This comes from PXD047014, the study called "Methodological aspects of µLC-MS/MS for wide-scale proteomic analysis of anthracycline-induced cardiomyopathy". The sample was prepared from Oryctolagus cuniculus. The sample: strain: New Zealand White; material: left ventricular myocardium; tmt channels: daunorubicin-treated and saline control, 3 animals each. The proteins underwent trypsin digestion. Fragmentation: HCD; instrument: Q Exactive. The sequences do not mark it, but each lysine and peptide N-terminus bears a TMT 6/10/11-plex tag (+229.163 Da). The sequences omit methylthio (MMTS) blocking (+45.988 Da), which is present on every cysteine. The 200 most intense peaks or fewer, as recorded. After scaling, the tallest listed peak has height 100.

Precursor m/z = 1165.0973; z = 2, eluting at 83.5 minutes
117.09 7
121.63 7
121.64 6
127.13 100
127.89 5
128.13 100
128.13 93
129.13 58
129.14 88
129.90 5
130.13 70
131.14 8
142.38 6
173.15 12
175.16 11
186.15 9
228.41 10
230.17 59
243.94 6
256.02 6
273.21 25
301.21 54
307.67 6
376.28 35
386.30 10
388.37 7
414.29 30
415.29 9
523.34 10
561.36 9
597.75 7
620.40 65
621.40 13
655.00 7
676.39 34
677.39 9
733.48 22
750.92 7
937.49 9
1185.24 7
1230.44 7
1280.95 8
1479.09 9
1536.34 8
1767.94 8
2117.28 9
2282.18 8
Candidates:
1. ALFDFNGNDEEDLPFK, high
Mods: only the fixed ones; Formula: C101[13C]8H159N21[15N]2O33; Matched intensity: 83%; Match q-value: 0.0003; Precursor neutral mass: 2328.180 Da
Annotated peaks: reporter = 127.13 | reporter = 128.13 | reporter = 128.13 | reporter = 129.13 | reporter = 129.14 | reporter = 130.13 | reporter = 131.14 | cleaved tag = 230.17 | a(1) = 273.21 | b(1) = 301.21 | y(1) = 376.28 | a(2) = 386.30 | b(2) = 414.29 | b(2) iso1 = 415.29 | y(2) = 523.34 | b(3) = 561.36 | y(3) = 620.40 | y(3) iso1 = 621.40 | b(4) = 676.39 | b(4) iso1 = 677.39 | y(4) = 733.48 | b(6) = 937.49